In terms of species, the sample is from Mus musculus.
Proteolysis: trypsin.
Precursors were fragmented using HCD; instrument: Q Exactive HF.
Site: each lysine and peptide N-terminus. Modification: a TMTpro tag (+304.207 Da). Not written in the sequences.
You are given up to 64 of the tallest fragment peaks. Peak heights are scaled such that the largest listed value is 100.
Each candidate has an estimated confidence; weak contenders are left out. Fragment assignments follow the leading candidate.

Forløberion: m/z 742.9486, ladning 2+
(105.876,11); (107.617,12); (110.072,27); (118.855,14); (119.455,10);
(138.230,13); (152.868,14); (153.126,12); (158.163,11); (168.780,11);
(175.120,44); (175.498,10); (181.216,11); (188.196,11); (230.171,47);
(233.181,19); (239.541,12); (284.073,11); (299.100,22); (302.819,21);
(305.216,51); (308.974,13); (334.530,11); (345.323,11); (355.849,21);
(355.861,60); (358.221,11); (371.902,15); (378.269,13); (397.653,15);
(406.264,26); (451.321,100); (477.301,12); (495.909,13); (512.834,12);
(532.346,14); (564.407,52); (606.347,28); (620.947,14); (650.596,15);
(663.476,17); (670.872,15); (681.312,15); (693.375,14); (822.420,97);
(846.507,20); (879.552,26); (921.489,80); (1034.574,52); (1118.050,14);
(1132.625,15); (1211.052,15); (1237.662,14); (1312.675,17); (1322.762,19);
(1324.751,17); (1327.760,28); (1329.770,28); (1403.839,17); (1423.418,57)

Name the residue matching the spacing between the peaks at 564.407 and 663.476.
The peaks are 99.069 apart, matching valine (V) with residue mass 99.068.

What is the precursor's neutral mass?
1483.883 Da, obtained as 2 × (m/z − 1.00728).

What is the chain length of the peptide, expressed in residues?
8 residues long.

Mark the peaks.
451.321: y1 | 822.420: b5 | 921.489: b6 | 564.407: y2 | 1034.574: b7 | 305.216: whole tag | 606.347: b3 | 879.552: y5 | 406.264: b1 | 663.476: y3 | 693.375: b4 | 378.269: a1 | 477.301: b2

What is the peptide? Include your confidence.
TAESEVLK
P(correct): 0.99
Runners-up: none

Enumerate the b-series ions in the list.
b1, b2, b3, b4, b5, b6 and b7.